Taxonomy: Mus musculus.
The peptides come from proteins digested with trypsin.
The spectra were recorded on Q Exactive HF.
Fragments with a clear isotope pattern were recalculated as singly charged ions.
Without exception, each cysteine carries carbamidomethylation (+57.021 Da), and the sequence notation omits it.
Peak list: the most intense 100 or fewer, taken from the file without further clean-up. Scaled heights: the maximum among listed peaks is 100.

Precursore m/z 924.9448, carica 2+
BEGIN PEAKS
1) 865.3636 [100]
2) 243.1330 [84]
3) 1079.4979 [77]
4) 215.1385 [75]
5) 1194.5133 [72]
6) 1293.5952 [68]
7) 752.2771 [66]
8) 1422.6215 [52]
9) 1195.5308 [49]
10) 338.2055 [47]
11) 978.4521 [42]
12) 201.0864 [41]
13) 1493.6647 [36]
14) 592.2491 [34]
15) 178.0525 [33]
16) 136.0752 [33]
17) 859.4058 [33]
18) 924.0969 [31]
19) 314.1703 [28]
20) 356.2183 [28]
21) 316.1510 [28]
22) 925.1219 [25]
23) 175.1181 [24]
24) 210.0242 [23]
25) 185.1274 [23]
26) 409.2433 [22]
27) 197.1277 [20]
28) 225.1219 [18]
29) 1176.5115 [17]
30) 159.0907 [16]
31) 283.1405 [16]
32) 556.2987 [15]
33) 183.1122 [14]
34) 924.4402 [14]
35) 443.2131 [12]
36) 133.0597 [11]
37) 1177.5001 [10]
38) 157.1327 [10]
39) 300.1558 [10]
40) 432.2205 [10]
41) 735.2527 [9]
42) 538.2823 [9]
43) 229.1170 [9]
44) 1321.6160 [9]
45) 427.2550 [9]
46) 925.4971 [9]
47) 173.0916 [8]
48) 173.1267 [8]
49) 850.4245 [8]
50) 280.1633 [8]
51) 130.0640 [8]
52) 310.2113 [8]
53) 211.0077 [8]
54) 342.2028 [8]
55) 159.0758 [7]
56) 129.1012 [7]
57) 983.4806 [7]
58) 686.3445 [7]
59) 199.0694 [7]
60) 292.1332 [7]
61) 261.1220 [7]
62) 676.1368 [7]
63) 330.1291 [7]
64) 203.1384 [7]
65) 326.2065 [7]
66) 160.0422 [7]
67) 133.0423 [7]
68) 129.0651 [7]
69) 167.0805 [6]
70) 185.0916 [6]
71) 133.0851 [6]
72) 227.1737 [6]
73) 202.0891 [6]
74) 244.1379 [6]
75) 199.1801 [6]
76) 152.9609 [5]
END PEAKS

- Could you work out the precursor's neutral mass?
  With 1.00728 as the proton mass, (m/z − 1.00728) × 2 = 1847.875 Da.

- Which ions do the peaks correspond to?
  175.1181 y1; 432.2205 y3; 592.2491 y4; 752.2771 y5; 865.3636 y6; 978.4521 y7; 1079.4979 y8; 1194.5133 y9; 1293.5952 y10; 1422.6215 y11; 1493.6647 y12; 243.1330 b2; 356.2183 b3; 427.2550 b4; 556.2987 b5; 735.2527 y5-NH3; 1176.5115 y9-H2O; 1177.5001 y9-NH3; 225.1219 b2-H2O; 338.2055 b3-H2O; 409.2433 b4-H2O; 538.2823 b5-H2O; 215.1385 a2; 157.1327 int(LA-CO); 173.0916 int(AE-CO); 185.1274 int(LA); 199.1801 int(LL-CO); 201.0864 int(AE); 227.1737 int(LL); 229.1170 int(EV); 300.1558 int(AEV); 314.1703 int(LAE); 316.1510 int(VDT); 133.0423 imm. C(cam); 202.0891 int(AE) isotope; 244.1379 b2 isotope

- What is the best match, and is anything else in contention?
  ELLAEVDTILCCQER - confident, 99%